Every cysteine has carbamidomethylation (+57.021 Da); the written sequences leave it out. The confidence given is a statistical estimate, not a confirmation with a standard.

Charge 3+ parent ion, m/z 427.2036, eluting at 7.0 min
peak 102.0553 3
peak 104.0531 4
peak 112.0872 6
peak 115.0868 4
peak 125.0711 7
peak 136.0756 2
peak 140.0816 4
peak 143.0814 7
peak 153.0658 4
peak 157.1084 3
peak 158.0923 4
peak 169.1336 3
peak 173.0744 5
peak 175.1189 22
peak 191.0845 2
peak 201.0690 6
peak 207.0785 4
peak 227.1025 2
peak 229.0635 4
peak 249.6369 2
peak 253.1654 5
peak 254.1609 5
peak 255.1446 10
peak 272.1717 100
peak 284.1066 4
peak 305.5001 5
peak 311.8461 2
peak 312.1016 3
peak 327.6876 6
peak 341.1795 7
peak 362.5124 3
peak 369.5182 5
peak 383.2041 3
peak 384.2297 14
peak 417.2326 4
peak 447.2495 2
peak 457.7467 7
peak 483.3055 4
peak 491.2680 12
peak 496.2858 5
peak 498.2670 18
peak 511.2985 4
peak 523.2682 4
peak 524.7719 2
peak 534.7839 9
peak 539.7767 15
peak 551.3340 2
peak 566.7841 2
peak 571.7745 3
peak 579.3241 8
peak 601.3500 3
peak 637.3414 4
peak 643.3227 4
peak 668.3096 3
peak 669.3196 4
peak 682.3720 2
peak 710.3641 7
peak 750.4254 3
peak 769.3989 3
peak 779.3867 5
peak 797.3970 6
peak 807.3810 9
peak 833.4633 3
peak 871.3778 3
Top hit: M(ox)SMM(ox)IRPEPR (90%)
Modified residues: oxidation on M1 and oxidation on M4
Theoretical neutral mass: 1278.5883 Da
Mass error: +0.5 ppm
Explained intensity: 60%
Bonds covered: 8 of 9
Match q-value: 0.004
Protein match: Kinesin-like protein KIF3B (Kif3b, Q61771)
Protein's organism: Mus musculus
Fragment assignments:
peak 102.0553 3 <immonium E>
peak 104.0531 4 <immonium M>
peak 112.0872 6 <immonium R-NH3>
peak 115.0868 4 <unassigned>
peak 125.0711 7 <unassigned>
peak 136.0756 2 <unassigned>
peak 140.0816 4 <unassigned>
peak 143.0814 7 <unassigned>
peak 153.0658 4 <unassigned>
peak 157.1084 3 <y(1)-H2O>
peak 158.0923 4 <y(1)-NH3>
peak 169.1336 3 <unassigned>
peak 173.0744 5 <unassigned>
peak 175.1189 22 <y(1)>
peak 191.0845 2 <unassigned>
peak 201.0690 6 <unassigned>
peak 207.0785 4 <a(2)>
peak 227.1025 2 <internal PE>
peak 229.0635 4 <unassigned>
peak 249.6369 2 <y(4)++>
peak 253.1654 5 <unassigned>
peak 254.1609 5 <y(2)-H2O>
peak 255.1446 10 <y(2)-NH3>
peak 272.1717 100 <y(2)>
peak 284.1066 4 <unassigned>
peak 305.5001 5 <y(7)+++>
peak 311.8461 2 <unassigned>
peak 312.1016 3 <unassigned>
peak 327.6876 6 <y(5)++>
peak 341.1795 7 <unassigned>
peak 362.5124 3 <unassigned>
peak 369.5182 5 <unassigned>
peak 383.2041 3 <y(3)-H2O>
peak 384.2297 14 <y(6)++>
peak 417.2326 4 <unassigned>
peak 447.2495 2 <unassigned>
peak 457.7467 7 <y(7)++>
peak 483.3055 4 <unassigned>
peak 491.2680 12 <y(8)-CH4SO++>
peak 496.2858 5 <internal IRPE>
peak 498.2670 18 <y(4)>
peak 511.2985 4 <unassigned>
peak 523.2682 4 <y(8)++>
peak 524.7719 2 <unassigned>
peak 534.7839 9 <y(9)-CH4SO++>
peak 539.7767 15 <unassigned>
peak 551.3340 2 <unassigned>
peak 566.7841 2 <y(9)++>
peak 571.7745 3 <unassigned>
peak 579.3241 8 <unassigned>
peak 601.3500 3 <unassigned>
peak 637.3414 4 <y(5)-NH3>
peak 643.3227 4 <unassigned>
peak 668.3096 3 <unassigned>
peak 669.3196 4 <unassigned>
peak 682.3720 2 <unassigned>
peak 710.3641 7 <unassigned>
peak 750.4254 3 <y(6)-NH3>
peak 769.3989 3 <unassigned>
peak 779.3867 5 <unassigned>
peak 797.3970 6 <unassigned>
peak 807.3810 9 <unassigned>
peak 833.4633 3 <unassigned>
peak 871.3778 3 <unassigned>

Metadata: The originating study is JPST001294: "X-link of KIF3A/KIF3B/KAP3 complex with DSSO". The sample was sourced from Mus musculus. Conditions of this sample: material: purified KIF3A/KIF3B/KAP3 protein complex; treatment: cross-linked with DSSO. The proteins underwent trypsin digestion. The mass spectrometer used was Q Exactive, with HCD as the fragmentation method.